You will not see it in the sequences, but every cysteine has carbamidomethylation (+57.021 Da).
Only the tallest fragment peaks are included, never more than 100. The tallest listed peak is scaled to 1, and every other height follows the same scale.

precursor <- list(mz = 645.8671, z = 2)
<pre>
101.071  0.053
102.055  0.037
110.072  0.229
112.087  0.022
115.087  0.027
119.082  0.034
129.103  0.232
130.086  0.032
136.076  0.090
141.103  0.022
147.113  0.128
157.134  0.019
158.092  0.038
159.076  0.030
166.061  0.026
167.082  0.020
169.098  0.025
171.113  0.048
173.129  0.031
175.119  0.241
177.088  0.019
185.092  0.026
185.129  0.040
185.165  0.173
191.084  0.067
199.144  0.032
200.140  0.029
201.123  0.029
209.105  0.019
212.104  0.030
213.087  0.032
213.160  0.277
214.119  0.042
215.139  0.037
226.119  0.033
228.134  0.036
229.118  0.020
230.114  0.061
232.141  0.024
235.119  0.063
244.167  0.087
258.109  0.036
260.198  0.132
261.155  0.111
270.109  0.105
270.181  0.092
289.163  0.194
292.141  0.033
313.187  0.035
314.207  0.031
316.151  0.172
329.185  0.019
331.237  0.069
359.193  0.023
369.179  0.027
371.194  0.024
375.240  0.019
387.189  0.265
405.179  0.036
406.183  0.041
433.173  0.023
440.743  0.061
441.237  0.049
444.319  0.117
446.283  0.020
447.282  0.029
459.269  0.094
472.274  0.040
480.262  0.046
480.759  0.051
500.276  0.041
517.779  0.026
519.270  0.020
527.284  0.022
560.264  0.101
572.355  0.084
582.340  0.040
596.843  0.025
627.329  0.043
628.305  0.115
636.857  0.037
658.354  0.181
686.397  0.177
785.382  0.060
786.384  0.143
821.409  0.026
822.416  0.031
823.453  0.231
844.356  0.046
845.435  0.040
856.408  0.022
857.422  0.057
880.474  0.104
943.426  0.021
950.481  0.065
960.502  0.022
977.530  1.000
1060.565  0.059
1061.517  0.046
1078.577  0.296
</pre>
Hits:
#1 VLTPGHNLGAVGR | 99%
Mods: none | Molecular formula: C56H95N19O16 | Intensity explained: 45% | Protein match: N-acetylglucosaminyl-diphospho-decaprenol L-rhamnosyltransferase (wbbL1, A0ABY3YW55) | Position in protein: 73-85 | Species: Streptomyces rimosus | Order taken from the database: V1-L2, G9-V11
Fragment assignments: 175.119 y1+ | 232.141 y2+ | 459.269 y5+ | 572.355 y6+ | 686.397 y7+ | 823.453 y8+ | 880.474 y9+ | 440.743 y9++ | 977.530 y10+ | 1078.577 y11+ | 213.160 b2+ | 314.207 b3+ | 158.092 y1-NH3+ | 960.502 y10-NH3+ | 1060.565 y11-H2O+ | 185.165 a2+ | 636.857 precursor-H2O++ | 171.113 internal-LG | 200.140 internal-NL-CO | 215.139 internal-LT | 228.134 internal-NL | 292.141 internal-PGH | 406.183 internal-PGHN | 519.270 internal-PGHNL | 110.072 immonium H | 112.087 immonium R-NH3

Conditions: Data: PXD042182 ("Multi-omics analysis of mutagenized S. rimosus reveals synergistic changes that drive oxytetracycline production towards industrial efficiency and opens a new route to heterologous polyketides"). Sample: Streptomyces rimosus subsp. rimosus. Enzyme used for proteolysis: trypsin. Instrument for these spectra: Q Exactive HF. Where isotope peaks gave a fragment's charge, it was converted to its singly charged m/z.